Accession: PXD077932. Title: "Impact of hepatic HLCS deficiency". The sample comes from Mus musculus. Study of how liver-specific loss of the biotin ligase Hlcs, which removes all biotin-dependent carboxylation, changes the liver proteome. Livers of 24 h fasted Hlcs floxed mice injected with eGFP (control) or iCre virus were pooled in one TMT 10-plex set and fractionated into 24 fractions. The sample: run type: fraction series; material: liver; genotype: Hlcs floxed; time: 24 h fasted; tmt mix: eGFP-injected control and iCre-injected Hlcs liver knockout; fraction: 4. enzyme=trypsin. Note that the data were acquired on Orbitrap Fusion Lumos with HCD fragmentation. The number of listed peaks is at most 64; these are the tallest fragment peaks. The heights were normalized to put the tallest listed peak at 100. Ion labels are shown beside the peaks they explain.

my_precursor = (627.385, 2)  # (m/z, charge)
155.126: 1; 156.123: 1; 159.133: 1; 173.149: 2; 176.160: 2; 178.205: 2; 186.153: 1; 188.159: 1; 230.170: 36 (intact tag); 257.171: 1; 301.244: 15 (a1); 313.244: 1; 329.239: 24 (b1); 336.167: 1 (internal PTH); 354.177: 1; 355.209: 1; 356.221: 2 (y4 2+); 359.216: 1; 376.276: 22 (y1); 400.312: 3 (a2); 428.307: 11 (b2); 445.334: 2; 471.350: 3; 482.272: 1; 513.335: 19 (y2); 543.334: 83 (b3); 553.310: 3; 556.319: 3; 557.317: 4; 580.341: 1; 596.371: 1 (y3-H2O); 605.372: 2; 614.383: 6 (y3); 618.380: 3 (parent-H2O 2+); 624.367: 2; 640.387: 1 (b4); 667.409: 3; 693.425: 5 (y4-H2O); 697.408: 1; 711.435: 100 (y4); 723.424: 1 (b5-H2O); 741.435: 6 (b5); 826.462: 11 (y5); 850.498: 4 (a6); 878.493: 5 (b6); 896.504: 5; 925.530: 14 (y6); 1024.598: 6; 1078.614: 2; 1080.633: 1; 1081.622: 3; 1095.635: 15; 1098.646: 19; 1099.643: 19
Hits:
1. [TMT6plex]-VVDPTHK[TMT6plex] (prob. 0.99)
Precursor neutral mass: 1252.755 Da; Order taken from the database: none